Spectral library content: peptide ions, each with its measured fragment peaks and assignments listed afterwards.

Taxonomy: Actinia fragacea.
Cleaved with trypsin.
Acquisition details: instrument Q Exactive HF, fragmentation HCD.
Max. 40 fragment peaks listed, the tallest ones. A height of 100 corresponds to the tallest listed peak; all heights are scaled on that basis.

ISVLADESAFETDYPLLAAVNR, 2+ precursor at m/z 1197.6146
175.120 10% "y1"
201.124 10% "b2"
282.182 58% "b3-H2O"
289.162 21% "y2"
300.156 11% "int LAD"
300.192 45% "b3"
353.219 24%
371.229 19% "int SVLA"
374.167 11%
388.231 20% "y3"
413.276 9% "b4"
459.268 46% "y4"
468.246 12%
530.305 46% "y5"
537.267 15%
555.277 10%
594.255 14%
597.289 14%
640.368 10%
643.388 19% "y6"
835.290 100%
853.526 84% "y8"
868.442 10% "b9-H2O"
887.431 10%
906.327 35%
1016.590 59% "y9"
1019.412 15%
1131.615 28% "y10"
1232.662 56% "y11"
1361.706 52% "y12"
1411.585 10%
1439.722 13%
1508.774 59% "y13"
1579.812 31% "y14"
1666.843 29% "y15"
1725.737 10%
1726.742 33%
1795.879 11% "y16"
1910.912 16% "y17"
1982.946 12%
Confidence: 0.99

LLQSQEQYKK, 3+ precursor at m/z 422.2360
101.072 31% "imm(Q)"
102.055 15% "imm(E)"
104.053 55%
110.072 74%
112.087 25%
129.103 100% "y1-H2O"
130.087 23% "y1-NH3"
131.118 14%
136.076 18% "imm(Y)"
147.113 43% "y1"
155.093 12%
171.077 15%
175.119 24%
178.098 21%
199.181 85% "a2"
216.098 14%
227.176 13% "b2"
242.150 14%
249.099 12%
266.125 34%
275.208 16% "y2"
276.168 14%
280.141 17%
292.166 14%
307.658 16%
309.120 13%
323.147 21%
394.220 25%
426.246 29%
438.271 16% "y3"
468.203 22%
510.760 51% "y8-H2O^2"
511.255 56% "y8-NH3^2"
553.256 63%
557.288 13%
566.331 15% "y4"
614.309 69%
695.372 23% "y5"
713.377 15%
910.463 38% "y7"
Confidence: 0.99